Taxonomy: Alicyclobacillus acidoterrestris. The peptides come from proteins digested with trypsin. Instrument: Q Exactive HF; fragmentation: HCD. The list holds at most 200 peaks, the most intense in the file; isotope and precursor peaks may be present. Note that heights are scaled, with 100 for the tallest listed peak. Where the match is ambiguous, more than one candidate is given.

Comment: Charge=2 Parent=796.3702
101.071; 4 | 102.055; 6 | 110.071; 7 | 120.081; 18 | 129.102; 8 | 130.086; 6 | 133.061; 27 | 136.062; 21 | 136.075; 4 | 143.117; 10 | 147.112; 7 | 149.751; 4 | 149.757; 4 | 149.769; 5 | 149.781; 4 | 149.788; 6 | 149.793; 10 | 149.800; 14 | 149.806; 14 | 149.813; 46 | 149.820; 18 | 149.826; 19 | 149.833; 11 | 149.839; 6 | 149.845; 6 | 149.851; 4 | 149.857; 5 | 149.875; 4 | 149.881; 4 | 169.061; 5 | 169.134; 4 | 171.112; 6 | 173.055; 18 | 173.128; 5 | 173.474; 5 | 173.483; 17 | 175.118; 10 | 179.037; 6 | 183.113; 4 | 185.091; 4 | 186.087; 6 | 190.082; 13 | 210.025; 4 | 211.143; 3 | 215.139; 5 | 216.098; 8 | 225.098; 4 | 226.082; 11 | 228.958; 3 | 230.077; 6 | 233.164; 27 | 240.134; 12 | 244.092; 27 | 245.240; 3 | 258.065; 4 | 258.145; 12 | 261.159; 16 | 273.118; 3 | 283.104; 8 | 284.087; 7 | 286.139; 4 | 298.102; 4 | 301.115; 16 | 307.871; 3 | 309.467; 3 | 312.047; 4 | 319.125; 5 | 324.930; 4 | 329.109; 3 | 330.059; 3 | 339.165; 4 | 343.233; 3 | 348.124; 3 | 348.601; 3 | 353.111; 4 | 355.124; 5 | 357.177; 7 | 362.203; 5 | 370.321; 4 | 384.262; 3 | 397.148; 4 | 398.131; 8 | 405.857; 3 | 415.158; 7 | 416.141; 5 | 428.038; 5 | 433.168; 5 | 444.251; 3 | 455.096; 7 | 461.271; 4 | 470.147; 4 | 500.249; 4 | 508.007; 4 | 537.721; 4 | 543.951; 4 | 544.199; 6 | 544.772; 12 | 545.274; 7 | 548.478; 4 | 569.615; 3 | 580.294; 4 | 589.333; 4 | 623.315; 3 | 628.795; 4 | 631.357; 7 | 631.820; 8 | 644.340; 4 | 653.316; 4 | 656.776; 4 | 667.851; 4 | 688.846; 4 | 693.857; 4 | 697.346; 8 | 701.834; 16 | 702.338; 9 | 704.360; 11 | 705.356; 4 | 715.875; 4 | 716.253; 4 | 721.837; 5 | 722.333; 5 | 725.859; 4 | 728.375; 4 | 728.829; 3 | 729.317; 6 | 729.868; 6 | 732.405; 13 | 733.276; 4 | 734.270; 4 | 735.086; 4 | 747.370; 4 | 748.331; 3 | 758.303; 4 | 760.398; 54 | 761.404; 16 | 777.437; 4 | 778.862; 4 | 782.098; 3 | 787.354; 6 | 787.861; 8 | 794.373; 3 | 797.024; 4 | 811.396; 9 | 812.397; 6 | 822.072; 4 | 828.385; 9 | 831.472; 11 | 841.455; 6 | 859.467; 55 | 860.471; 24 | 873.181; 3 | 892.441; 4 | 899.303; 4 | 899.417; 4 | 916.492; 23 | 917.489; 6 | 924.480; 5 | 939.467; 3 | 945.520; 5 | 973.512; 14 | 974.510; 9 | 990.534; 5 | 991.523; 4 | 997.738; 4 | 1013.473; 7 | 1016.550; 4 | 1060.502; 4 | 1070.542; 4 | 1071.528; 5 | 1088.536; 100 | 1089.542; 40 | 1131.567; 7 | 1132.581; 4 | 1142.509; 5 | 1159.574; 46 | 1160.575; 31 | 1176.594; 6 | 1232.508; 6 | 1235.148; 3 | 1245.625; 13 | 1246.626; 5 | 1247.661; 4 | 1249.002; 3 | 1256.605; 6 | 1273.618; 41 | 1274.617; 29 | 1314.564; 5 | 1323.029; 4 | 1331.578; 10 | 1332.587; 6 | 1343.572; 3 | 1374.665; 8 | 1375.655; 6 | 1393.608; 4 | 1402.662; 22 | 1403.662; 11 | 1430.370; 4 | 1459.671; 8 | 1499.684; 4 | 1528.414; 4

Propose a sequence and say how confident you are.
FIVRDEVGGDANEGN
Est. probability: 99%

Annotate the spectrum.
b10	1088.536
b7	859.467
b6	760.398
b11	1159.574
b12	1273.618
b10 M+1	1089.542
b11 M+1	1160.575
b12 M+1	1274.617
y1	133.061
internal NE	244.092
a2	233.164
b7 M+1	860.471
b8	916.492
b13	1402.662
y2-NH3	173.055
imm. F	120.081
b6 M+1	761.404
y3-H2O	301.115
b13++	701.834
b2	261.159
b9	973.512
y2	190.082
a12	1245.625
a6	732.405
b10++	544.772
a7	831.472
internal NE-H2O	226.082
b13 M+1	1403.662
y13	1331.578
b9 M+1	974.510
b13++ M+1	702.338
p-NH3++	787.861
internal NE-CO	216.098
a13	1374.665
b14	1459.671
b5	631.357
y4-H2O	415.158
b10++ M+1	545.274
y12	1232.508
internal AN	186.087
internal GGD	230.077
imm. E	102.055
b7-H2O	841.455
y13 M+1	1332.587
b8 M+1	917.489
y13-NH3	1314.564
y4-NH3	416.141
y3	319.125
a9	945.520
b14-NH3++	721.837
b14-NH3++ M+1	722.333
y4	433.168
a12 M+1	1246.626
y8-NH3	716.253
y8	733.276
internal VRDE	500.249
b12-NH3++	628.795
b11++	580.294
internal EVG	286.139

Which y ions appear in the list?
y1, y2, y3, y4, y8, y12 and y13.